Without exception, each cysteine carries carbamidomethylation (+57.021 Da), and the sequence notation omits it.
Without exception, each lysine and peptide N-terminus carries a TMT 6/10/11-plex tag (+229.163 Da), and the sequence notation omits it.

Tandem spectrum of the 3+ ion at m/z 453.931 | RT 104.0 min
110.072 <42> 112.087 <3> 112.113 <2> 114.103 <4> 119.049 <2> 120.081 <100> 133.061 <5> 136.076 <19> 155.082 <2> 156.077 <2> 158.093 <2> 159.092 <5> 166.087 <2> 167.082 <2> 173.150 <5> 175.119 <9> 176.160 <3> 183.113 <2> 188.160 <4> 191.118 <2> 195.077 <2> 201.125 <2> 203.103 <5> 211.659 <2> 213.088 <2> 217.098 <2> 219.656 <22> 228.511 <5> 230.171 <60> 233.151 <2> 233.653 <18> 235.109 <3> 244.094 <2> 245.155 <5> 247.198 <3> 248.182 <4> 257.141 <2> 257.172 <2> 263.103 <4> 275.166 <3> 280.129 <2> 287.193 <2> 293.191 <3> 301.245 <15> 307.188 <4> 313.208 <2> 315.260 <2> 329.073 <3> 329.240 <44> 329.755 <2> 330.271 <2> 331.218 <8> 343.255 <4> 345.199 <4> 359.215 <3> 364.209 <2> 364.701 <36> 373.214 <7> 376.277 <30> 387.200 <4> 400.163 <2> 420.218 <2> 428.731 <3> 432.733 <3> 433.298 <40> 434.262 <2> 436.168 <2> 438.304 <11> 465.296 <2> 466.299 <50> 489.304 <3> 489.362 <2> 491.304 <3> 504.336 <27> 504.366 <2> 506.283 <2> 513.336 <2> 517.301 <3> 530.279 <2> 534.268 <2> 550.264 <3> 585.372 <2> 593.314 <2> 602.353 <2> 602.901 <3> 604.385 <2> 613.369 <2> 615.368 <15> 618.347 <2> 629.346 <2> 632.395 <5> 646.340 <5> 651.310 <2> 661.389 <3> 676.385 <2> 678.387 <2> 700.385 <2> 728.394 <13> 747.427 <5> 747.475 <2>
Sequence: VHFDQAGK [99%]
Molecular formula: C56[13C]8H100N14[15N]2O16; Calculated monoisotopic mass: 1358.7712 Da; Explained intensity: 68%; Backbone bonds with an ion: 7 of 7; Precursor neutral mass: 1358.771 Da
Annotated peaks: 110.072: imm(H) | 120.081: imm(F) | 230.171: tag ion | 233.653: b2++ | 235.109: internal FD-CO | 244.094: internal DQ | 263.103: internal FD | 301.245: a1+ | 307.188: b3++ | 329.240: b1+ | 364.701: b4++ | 376.277: y1+ | 400.163: internal HFD | 420.218: b5-NH3++ | 428.731: b5++ | 433.298: y2+ | 438.304: a2+ | 466.299: b2+ | 504.336: y3+ | 585.372: a3+ | 613.369: b3+ | 615.368: y4-NH3+ | 632.395: y4+ | 728.394: b4+ | 747.427: y5+

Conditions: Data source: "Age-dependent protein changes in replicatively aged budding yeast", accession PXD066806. Taxon: Saccharomyces cerevisiae. Recorded for this sample: strain: BY4743 (diploid); material: isolated nuclei. Peptides were generated by digestion with trypsin. What were the spectra measured on? Q Exactive.